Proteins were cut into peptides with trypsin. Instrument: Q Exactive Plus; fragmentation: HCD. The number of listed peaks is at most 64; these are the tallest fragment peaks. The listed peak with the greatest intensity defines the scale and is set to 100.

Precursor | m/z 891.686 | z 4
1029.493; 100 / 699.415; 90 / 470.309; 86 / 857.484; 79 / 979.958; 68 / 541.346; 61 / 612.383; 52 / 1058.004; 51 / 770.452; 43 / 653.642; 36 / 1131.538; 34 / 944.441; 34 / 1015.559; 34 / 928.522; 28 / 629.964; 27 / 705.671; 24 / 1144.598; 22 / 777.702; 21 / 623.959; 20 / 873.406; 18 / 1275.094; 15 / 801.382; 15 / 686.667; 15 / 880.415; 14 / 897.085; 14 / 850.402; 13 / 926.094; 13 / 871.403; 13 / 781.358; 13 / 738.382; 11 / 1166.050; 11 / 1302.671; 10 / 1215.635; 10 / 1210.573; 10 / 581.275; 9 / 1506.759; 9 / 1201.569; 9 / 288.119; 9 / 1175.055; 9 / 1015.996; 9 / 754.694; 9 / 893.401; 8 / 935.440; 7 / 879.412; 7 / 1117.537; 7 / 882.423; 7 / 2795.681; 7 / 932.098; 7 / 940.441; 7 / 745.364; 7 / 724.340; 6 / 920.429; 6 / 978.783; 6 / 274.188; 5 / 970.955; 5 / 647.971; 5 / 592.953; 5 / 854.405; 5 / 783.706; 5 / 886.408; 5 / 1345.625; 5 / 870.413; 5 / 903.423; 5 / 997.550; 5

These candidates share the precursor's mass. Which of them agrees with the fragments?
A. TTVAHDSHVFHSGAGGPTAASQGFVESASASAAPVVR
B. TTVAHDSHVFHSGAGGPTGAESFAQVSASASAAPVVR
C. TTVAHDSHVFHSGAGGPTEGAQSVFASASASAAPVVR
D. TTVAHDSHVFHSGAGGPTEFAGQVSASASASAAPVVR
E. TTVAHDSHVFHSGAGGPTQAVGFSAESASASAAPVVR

TTVAHDSHVFHSGAGGPTQAVGFSAESASASAAPVVR, labeled E.

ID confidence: very strong
Peak labels: 1029.493 (b21++) | 699.415 (y7) | 470.309 (y4) | 857.484 (y9) | 979.958 (b20++) | 541.346 (y5) | 612.383 (y6) | 1058.004 (b22++) | 770.452 (y8) | 653.642 (b20+++) | 1131.538 (b23++) | 944.441 (b19++) | 1015.559 (y11) | 928.522 (y10) | 629.964 (b19+++) | 705.671 (b22+++) | 1144.598 (y12) | 1275.094 (b26++) | 686.667 (b21+++) | 880.415 (b18++) | 850.402 (b26+++) | 871.403 (b18-H2O++) | 781.358 (b16++) | 1166.050 (b24-H2O++) | 1302.671 (y14) | 1215.635 (y13) | 1210.573 (b25++) | 1506.759 (y16) | 1201.569 (b25-H2O++) | 288.119 (int. SAE) | 1175.055 (b24++) | 754.694 (b23+++) | 935.440 (b19-H2O++) | 879.412 (b27+++) | 932.098 (b29+++) | 745.364 (y16-NH3++) | 724.340 (b14++) | 274.188 (y2) | 970.955 (b20-H2O++) | 783.706 (b24+++) | 1345.625 (b28-NH3++) | 997.550 (y11-H2O)